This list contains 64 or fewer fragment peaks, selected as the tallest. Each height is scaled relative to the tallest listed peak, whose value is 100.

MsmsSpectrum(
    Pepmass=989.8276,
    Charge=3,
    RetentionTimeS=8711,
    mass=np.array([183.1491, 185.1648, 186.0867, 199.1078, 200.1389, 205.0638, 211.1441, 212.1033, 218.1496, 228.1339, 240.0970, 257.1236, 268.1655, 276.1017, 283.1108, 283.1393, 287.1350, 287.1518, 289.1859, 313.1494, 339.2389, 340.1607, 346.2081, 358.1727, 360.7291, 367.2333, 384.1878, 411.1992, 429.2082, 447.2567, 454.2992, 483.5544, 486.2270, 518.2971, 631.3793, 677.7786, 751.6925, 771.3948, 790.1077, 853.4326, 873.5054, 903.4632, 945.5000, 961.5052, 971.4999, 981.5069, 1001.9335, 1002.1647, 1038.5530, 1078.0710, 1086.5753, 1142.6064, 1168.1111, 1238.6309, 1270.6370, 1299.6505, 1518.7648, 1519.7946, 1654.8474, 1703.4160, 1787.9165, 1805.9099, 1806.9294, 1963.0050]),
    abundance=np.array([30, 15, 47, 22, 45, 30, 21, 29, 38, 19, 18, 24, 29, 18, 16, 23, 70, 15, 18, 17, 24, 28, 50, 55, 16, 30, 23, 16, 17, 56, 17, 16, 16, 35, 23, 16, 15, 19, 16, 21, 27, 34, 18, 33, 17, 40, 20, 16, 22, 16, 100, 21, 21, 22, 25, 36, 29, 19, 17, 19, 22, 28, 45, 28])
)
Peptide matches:
#1 TANAAGM(ox)YPLGVTWGYRPGDELLATGAAK: confident, 99%
Modified residues: oxidation on M7 | Error: +0.4 ppm | Intensity explained: 59% | Bonds covered: 16 of 28 | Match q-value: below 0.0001 | Organism: Chlorobaculum tepidum
Matched peaks: 183.1491 -> int PL-CO; 186.0867 -> int AN; 200.1389 -> y2-H2O; 205.0638 -> int GM(ox); 211.1441 -> int PL; 218.1496 -> y2; 257.1236 -> int ANA; 268.1655 -> int PLG; 276.1017 -> int AGM(ox); 287.1350 -> b3; 289.1859 -> y3; 340.1607 -> b4-H2O; 346.2081 -> y4; 358.1727 -> b4; 367.2333 -> int PLGV; 411.1992 -> b5-H2O; 429.2082 -> b5; 447.2567 -> y5; 486.2270 -> b6; 518.2971 -> y6; 631.3793 -> y7; 873.5054 -> y9; 903.4632 -> y17++; 971.4999 -> y10-NH3; 981.5069 -> y19++; 1078.0710 -> y21-NH3++; 1086.5753 -> y21++; 1142.6064 -> y12; 1168.1111 -> y22++; 1787.9165 -> y17-H2O; 1805.9099 -> y17

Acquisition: organism=Chlorobaculum tepidum TLS. Recorded for this sample: material: whole cell lysate; time: 20 hours post incubation. Proteins were subjected to digestion with trypsin. Peptide fragmentation: HCD.